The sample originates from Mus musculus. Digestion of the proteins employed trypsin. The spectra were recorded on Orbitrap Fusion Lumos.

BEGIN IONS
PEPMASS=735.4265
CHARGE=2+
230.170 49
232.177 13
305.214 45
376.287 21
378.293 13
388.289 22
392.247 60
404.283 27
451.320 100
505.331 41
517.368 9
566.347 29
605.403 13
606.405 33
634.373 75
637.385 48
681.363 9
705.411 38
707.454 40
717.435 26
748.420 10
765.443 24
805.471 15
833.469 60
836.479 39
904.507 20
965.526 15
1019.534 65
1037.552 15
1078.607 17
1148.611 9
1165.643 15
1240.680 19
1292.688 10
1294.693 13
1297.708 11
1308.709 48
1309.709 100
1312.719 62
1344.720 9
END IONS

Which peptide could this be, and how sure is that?
[TMTpro]-SLEAQADK[TMTpro] [99%]

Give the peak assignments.
305.214: cleaved tag, 392.247: b1, 451.320: y1, 505.331: b2, 566.347: y2, 634.373: b3, 637.385: y3, 705.411: b4, 748.420: y4-17, 765.443: y4, 805.471: a5, 833.469: b5, 836.479: y5, 904.507: b6, 965.526: y6, 1019.534: b7, 1078.607: y7

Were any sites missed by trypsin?
Missed cleavages: none.

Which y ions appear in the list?
y1, y2, y3, y4, y5, y6 and y7.

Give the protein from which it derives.
Tropomyosin beta chain (Tpm2, P58774), residues 206 to 213.